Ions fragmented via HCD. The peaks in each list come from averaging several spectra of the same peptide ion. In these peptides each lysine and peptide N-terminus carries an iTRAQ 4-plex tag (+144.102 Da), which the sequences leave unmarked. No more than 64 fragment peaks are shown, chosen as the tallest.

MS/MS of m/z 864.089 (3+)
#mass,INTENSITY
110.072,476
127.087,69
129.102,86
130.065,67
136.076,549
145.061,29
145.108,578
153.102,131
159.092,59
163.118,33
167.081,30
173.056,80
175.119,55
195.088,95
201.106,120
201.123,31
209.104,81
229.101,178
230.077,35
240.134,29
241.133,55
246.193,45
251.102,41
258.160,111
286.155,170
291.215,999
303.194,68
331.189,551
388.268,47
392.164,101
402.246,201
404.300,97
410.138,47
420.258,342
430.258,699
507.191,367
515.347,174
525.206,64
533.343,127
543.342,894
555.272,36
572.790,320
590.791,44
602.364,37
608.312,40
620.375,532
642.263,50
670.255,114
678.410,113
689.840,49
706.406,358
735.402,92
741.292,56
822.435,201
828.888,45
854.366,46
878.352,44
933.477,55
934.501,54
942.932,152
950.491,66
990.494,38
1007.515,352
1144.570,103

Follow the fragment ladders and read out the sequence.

The precursor at m/z 864.089, charge 3+, has a neutral mass of 2589.245 Da.

We read the y series from the C-terminus, starting from water plus a proton (19.018):
y1 291.215: +272.197 = K(+144.10)
y2 420.258: +129.043 = E
y3 533.343: +113.085 = L/I
y4 620.375: +87.032 = S
y5 735.402: +115.027 = D
y6 822.435: +87.033 = S
y7 950.491: +128.056 = Q
y8 1007.515: +57.024 = G
y9 1144.570: +137.055 = H
Mass difference, last y ion to MH+: 1445.68 = residues not identified by this step

b series | from N-terminus | start H+ (1.007):
b1 331.189: +330.182 = W with the terminal +144.10
b2 430.258: +99.069 = V
b3 543.342: +113.084 = L/I
b4 706.406: +163.064 = Y
b6 934.501: +228.095 = a mass that would fit D + L/I, or E + V, or M + P, or N + N

From b 934.501, y 1144.570 and the neutral mass: 512.19 = residues not identified by this step

These singly charged ions give only part of the sequence: WVLY<gap 228.095><gap 512.19>HGQSDSLEK. L = Leu or Ile.

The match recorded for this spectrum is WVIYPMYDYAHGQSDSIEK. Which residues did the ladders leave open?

PM accounts for the 228.095 gap (calc. 228.093).
YDYA accounts for the 512.19 gap (calc. 512.191).
Calculated mass 2589.245 Da; observed 2589.245 Da.

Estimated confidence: 0.99
Labelled peaks:
110.072 imm(H)
136.076 imm(Y)
145.108 whole tag
159.092 imm(W)
195.088 int HG
201.106 int PM-CO
201.123 int SI
209.104 int AH
229.101 int PM
291.215 y1
303.194 a1
331.189 b1
392.164 int YPM
402.246 y2-H2O
410.138 int MYD
420.258 y2
430.258 b2
507.191 int PMYD
515.347 a3
533.343 y3
543.342 b3
572.790 y9²⁺
602.364 y4-H2O
608.312 y10²⁺
620.375 y4
670.255 int PMYDY
678.410 a4
689.840 y11²⁺
706.406 b4
735.402 y5
741.292 int PMYDYA
822.435 y6
828.888 y13²⁺
934.501 b6
942.932 y15²⁺
950.491 y7
990.494 y8-NH3
1007.515 y8
1144.570 y9